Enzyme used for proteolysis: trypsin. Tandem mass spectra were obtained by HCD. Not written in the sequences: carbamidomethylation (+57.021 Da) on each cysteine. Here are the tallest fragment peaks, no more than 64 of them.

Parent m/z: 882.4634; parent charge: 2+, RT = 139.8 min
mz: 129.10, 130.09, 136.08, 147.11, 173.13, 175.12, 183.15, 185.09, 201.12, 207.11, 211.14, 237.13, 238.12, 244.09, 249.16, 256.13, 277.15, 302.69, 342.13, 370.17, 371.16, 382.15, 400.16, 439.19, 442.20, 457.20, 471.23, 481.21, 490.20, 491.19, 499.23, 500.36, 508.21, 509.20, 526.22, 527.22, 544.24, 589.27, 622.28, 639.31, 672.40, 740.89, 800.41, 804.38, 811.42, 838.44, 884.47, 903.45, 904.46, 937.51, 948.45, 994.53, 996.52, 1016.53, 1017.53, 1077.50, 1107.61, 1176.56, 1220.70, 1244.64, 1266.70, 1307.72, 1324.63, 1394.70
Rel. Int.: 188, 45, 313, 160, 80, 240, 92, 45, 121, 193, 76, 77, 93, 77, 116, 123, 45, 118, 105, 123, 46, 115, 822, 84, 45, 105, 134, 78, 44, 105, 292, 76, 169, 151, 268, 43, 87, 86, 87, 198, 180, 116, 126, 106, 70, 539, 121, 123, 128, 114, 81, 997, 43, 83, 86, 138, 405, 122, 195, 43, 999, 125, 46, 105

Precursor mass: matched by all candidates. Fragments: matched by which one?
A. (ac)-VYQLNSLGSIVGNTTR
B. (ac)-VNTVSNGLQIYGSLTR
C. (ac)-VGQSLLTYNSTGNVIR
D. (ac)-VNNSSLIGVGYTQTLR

Answer: D ((ac)-VNNSSLIGVGYTQTLR). Series b and y, matched ions: 1 for A, 4 for B, 1 for C and 11 for D.

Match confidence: very high, 99%
What each peak is: 136.08: imm Y | 175.12: y1 | 238.12: b2-H2O | 256.13: b2 | 370.17: b3 | 439.19: b4-H2O | 457.20: b4 | 526.22: b5-H2O | 544.24: b5 | 639.31: b6-H2O | 838.44: y7 | 937.51: y8 | 994.53: y9 | 1107.61: y10 | 1220.70: y11 | 1307.72: y12